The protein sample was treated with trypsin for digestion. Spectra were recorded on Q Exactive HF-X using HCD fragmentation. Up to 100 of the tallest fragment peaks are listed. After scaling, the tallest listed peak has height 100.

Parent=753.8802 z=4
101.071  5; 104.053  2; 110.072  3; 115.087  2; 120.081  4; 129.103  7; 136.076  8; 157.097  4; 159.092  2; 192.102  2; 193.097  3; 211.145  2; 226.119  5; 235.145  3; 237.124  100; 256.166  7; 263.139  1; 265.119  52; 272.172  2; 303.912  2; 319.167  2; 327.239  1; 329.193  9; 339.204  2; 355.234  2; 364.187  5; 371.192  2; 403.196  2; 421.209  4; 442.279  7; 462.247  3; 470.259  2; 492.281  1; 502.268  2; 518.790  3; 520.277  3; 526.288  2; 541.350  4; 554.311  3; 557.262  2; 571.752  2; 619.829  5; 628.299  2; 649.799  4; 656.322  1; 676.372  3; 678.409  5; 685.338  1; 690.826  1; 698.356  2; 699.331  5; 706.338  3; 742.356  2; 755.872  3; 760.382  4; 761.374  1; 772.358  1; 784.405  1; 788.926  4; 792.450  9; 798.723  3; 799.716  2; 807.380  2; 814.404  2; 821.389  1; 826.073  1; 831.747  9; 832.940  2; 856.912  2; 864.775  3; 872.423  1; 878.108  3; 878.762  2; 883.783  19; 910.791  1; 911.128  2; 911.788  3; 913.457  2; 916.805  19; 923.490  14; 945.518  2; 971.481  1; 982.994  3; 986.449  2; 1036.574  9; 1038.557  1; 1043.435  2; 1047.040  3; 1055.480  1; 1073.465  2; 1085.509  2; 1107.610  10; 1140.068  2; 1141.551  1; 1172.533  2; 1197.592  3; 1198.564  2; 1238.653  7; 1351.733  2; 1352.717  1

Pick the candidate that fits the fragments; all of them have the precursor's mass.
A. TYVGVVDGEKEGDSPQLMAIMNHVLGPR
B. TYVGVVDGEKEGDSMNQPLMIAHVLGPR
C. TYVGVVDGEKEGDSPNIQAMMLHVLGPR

A

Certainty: near certain
Matched peaks:
- y2, 272.172
- y3, 329.193
- y4, 442.279
- y5, 541.350
- y6, 678.409
- y7, 792.450
- y8, 923.490
- y8++, 462.247
- y9, 1036.574
- y9++, 518.790
- y10, 1107.610
- y10++, 554.311
- y11, 1238.653
- y11++, 619.829
- y12, 1351.733
- y12++, 676.372
- y14++, 788.926
- y14+++, 526.288
- y18++, 982.994
- y19++, 1047.040
- y19+++, 698.356
- y21++, 1140.068
- y21+++, 760.382
- y22++, 1197.592
- y22+++, 798.723
- y23+++, 831.747
- y24+++, 864.775
- y25+++, 883.783
- y26+++, 916.805
- b2, 265.119
- b3, 364.187
- b4, 421.209
- b5, 520.277
- b4-H2O, 403.196
- b5-H2O, 502.268
- a2, 237.124
- a5, 492.281
- int. VG-CO, 129.103
- int. VG, 157.097
- int. PQ, 226.119
- int. YV-CO, 235.145
- int. VGV, 256.166
- int. YV, 263.139
- int. PQL, 339.204
- int. VGVV, 355.234
- int. GVVD, 371.192
- imm(Q), 101.071
- imm(M), 104.053
- imm(H), 110.072
- imm(Y), 136.076